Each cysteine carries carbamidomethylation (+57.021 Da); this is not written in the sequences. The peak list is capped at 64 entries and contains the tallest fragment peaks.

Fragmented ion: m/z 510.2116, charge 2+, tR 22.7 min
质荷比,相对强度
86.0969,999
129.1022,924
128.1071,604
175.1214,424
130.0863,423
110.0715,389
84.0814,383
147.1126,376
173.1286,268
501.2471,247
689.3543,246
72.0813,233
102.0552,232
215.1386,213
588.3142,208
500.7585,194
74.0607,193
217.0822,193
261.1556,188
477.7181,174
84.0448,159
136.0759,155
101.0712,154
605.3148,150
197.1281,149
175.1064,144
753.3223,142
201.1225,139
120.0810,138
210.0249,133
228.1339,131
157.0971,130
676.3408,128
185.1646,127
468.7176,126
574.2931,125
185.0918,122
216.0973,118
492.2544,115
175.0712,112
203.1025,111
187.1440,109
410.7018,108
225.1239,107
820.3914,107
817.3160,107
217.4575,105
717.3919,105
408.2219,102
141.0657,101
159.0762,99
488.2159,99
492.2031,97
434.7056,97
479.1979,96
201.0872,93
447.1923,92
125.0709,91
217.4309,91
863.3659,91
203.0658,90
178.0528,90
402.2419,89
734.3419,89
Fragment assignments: y1-18 = 129.1022; y1-17 = 130.0863; imm. K-17 = 84.0814; y1 = 147.1126; a1 = 74.0607; y3 = 261.1556; a2 = 175.1064; y7-64 = 753.3223; imm. F = 120.0810; b2-18 = 185.0918; b2 = 203.1025; y7 = 817.3160; y4 = 408.2219
Peptide: TTDM[+15.9949]M[+15.9949]FGGK
ID confidence: 0.99
Modifications: oxidation on M4 and oxidation on M5 | Calculated mass: 1018.4100 Da | Error: -1.3 ppm | Intensity explained: 28% | Cleavages seen: 4 of 8 | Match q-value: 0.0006 | Organism: Mus musculus | Precursor neutral mass: 1018.409 Da

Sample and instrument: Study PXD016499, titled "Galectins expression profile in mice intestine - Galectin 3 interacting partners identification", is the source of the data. Derived from Mus musculus. Experimental condition: strain: C57BL/6; material: jejunum enterocytes. Proteins were digested with trypsin. The fragmentation method was HCD.